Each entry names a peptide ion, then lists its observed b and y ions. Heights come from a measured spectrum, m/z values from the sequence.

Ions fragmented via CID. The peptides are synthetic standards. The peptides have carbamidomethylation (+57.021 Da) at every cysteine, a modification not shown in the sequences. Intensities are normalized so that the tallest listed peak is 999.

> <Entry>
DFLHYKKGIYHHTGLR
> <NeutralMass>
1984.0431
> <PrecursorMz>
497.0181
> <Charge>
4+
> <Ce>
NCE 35
Peak m/z,I(rel),Annotation
805.439,30,y13++
804.404,50,b6
736.910,40,y12++
720.390,10,y6
701.867,420,b11++
676.309,40,b5
655.378,30,y11++
633.338,30,b10++
624.013,40,y15+++
604.318,40,b15+++
591.331,100,y10++
583.331,90,y5
574.990,999,y14+++
566.623,40,b14+++
551.806,30,b9++
547.616,80,b13+++
537.295,470,y13+++
527.283,250,y9++
513.933,120,b12+++
513.246,50,b4
468.247,490,b11+++
466.753,230,b7++
446.272,180,y4
442.230,40,y7++
437.254,40,y11+++
402.706,10,b6++
394.556,80,y10+++
376.187,20,b3
360.699,20,y6++
351.858,30,y9+++
345.224,60,y3
292.169,180,y5++
263.103,110,b2
175.119,40,y1

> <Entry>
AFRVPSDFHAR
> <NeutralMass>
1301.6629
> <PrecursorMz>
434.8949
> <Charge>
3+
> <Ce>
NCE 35
Peak m/z,I(rel),Annotation
920.462,70,b8
829.395,10,y7
773.394,629,b7
732.342,40,y6
658.367,50,b6
645.310,100,y5
616.320,140,y10++
564.783,40,b10++
542.786,250,y9++
530.283,180,y4
529.264,120,b9++
474.282,110,b4
464.735,30,y8++
460.735,60,b8++
415.201,130,y7++
387.201,100,b7++
383.215,410,y3
375.214,60,b3
329.687,70,b6++
323.159,90,y5++
286.171,60,b5++
265.645,999,y4++
246.156,320,y2
219.113,20,b2
192.111,270,y3++
175.119,70,y1

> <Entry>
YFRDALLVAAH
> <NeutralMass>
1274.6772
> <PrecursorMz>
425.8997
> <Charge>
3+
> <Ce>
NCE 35
Peak m/z,I(rel),Annotation
879.472,120,b7
766.388,330,b6
653.304,70,b5
623.388,20,y6
582.267,20,b4
556.814,40,y10++
525.293,40,b9++
510.303,509,y5
489.774,120,b8++
483.280,80,y9++
467.240,50,b3
440.240,220,b7++
397.219,999,y4
383.698,410,b6++
347.716,20,y7++
327.156,20,b5++
312.197,30,y6++
298.151,380,y3
255.655,300,y5++
227.114,60,y2
199.113,110,y4++
156.077,80,y1

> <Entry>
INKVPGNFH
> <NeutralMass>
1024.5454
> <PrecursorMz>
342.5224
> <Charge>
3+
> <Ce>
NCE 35
Peak m/z,I(rel),Annotation
670.331,60,y6
571.262,250,y5
474.210,50,y4
456.738,999,y8++
455.298,60,b4
435.745,230,b8++
417.188,50,y3
399.716,320,y7++
356.229,30,b3
305.190,10,b6++
303.145,20,y2
286.135,310,y5++
276.679,20,b5++
228.134,80,b2
156.077,120,y1

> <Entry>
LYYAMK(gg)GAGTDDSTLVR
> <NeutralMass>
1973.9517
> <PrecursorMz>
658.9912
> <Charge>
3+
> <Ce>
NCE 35
Peak m/z,I(rel),Annotation
1091.533,40,y11
1069.514,20,b9
1034.511,10,y10
1012.492,60,b8
963.474,100,y9
941.455,30,b7
931.441,60,y16++
906.453,50,y8
900.927,30,b16++
884.433,170,b6
849.909,999,y15++
805.405,130,y7
768.378,330,y14++
744.327,30,b13++
732.859,190,y13++
700.811,40,b12++
690.378,120,y6
667.339,110,y12++
643.298,100,b11++
642.296,120,b5
585.784,30,b10++
575.351,90,y5
546.270,210,y11++
517.759,30,y10++
511.255,90,b4
506.750,10,b8++
488.319,60,y4
482.241,60,y9++
453.730,40,y8++
440.218,110,b3
387.271,50,y3
277.155,250,b2
274.187,30,y2

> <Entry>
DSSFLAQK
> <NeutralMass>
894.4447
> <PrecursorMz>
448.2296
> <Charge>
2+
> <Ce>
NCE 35
Peak m/z,I(rel),Annotation
749.346,160,b7
693.393,999,y6
621.288,80,b6
606.361,430,y5
550.251,150,b5
459.293,280,y4
437.167,60,b4
390.716,40,y7++
347.200,130,y6++
346.208,320,y3
303.684,10,y5++
290.098,50,b3
275.171,100,y2
203.066,280,b2
147.113,90,y1

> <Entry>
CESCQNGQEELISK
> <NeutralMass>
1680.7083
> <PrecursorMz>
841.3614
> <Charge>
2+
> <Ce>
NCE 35
Peak m/z,I(rel),Annotation
1535.610,87,b13
1448.578,825,b12
1392.642,912,y12
1335.494,348,b11
1305.610,420,y11
1222.410,232,b10
1145.580,434,y10
1093.367,159,b9
1017.521,999,y9
964.325,145,b8
903.478,984,y8
846.457,29,y7
779.245,319,b6
761.346,87,y13++
718.398,565,y6
696.825,420,y12++
665.202,246,b5
653.309,87,y11++
589.356,391,y5
573.293,29,y10++
537.143,87,b4
509.264,14,y9++
460.313,362,y4
377.113,203,b3
347.229,420,y3
290.081,217,b2

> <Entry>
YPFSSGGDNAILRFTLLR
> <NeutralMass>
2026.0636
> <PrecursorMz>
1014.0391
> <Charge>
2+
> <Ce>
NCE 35
Peak m/z,I(rel),Annotation
1852.959,280,b17
1766.955,10,y16
1739.875,40,b16
1626.791,30,b15
1619.886,30,y15
1525.743,40,b14
1445.822,30,y13
1378.675,90,b13
1331.779,20,y11
1222.574,30,b12
1216.752,999,y10
1109.490,30,b11
1102.709,50,y9
1031.672,30,y8
996.406,829,b10
932.507,90,y17++
926.983,50,b17++
925.369,50,b9
918.588,90,y7
883.981,639,y16++
870.441,50,b16++
813.899,50,b15++
811.326,929,b8
810.447,280,y15++
805.504,50,y6
766.931,90,y14++
763.375,50,b14++
723.415,130,y13++
696.299,20,b7
694.904,40,y12++
689.841,20,b13++
666.393,40,y11++
649.403,250,y5
639.277,20,b6
608.880,709,y10++
582.256,20,b5
551.858,30,y9++
502.335,80,y4
495.224,50,b4
408.192,50,b3
401.287,50,y3

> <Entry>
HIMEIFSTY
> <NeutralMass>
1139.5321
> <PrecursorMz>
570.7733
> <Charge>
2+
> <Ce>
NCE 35
Peak m/z,I(rel),Annotation
959.466,999,b8
858.418,555,b7
771.386,910,b6
630.313,89,y5
624.317,799,b5
517.229,511,y4
511.233,111,b4
480.236,133,b8++
429.713,22,b7++
386.197,89,b6++
370.161,400,y3
283.129,377,y2
182.081,355,y1